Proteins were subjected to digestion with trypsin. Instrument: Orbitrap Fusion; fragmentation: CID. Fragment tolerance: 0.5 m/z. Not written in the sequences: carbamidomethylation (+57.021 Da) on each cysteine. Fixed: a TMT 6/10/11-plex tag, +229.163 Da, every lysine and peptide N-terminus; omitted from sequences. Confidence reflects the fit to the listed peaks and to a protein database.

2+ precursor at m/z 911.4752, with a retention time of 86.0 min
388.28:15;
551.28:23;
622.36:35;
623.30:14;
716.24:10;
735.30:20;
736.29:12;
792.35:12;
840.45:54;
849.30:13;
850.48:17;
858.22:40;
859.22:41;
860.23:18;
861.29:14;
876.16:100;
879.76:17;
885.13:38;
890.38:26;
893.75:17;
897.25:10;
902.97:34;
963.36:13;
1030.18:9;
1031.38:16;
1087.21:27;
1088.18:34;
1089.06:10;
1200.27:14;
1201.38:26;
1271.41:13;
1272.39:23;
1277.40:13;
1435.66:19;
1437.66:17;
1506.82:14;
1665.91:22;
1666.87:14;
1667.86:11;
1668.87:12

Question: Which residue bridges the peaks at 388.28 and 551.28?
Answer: It works out to 163.00, which fits tyrosine (Y) (residue mass 163.06).

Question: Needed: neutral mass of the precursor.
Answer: 1820.936 Da, which is the difference m/z − 1.00728 multiplied by 2.

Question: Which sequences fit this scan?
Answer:
  SAYALGGLGSGICPNR, high, 99%

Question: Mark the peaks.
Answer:
ion	m/z
y6	716.24
y13	1271.41
b2	388.28
b3	551.28
b4	622.36
b5	735.30
b6	792.35
b7	849.30
b4 13C	623.30
b5 13C	736.29

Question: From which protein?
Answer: Carbamoyl-phosphate synthase [ammonia], mitochondrial (CPS1, P31327), residues 588 to 603.

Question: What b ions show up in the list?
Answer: b2, b3, b4, b5, b6 and b7.

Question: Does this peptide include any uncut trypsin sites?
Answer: Zero.

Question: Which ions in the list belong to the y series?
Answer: y6 and y13.